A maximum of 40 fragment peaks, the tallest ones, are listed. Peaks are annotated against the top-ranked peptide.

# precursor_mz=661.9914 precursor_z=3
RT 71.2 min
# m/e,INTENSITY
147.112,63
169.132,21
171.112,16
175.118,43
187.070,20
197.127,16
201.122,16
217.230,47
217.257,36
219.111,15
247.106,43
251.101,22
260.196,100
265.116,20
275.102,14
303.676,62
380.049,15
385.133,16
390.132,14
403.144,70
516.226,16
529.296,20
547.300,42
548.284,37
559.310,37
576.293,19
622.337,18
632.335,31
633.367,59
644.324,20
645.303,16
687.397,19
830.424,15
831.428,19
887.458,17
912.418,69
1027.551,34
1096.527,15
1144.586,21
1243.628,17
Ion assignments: 175.118 y1+ +R; 559.310 y5+; 1144.586 y10+; 622.337 y11++ +V; 275.102 b2-H2O+; 390.132 b3-H2O+; 265.116 a2+
What it could be: {"EYDYAVVNDEVKLAAER": "high"}
Mods: none; Elemental formula: C87H134N22O31; Error: -3.1 ppm; Source protein: Guanylate kinase (gmk, Q8DVK6); Position in protein: 162-178; Measured neutral mass: 1982.952 Da

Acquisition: The sample derives from Streptococcus mutans serotype C. The sample: material: cytoplasmic membrane; medium: Terleckyj defined medium; genotype: wild type. Proteins were subjected to digestion with trypsin. The instrument in this experiment was Q Exactive HF.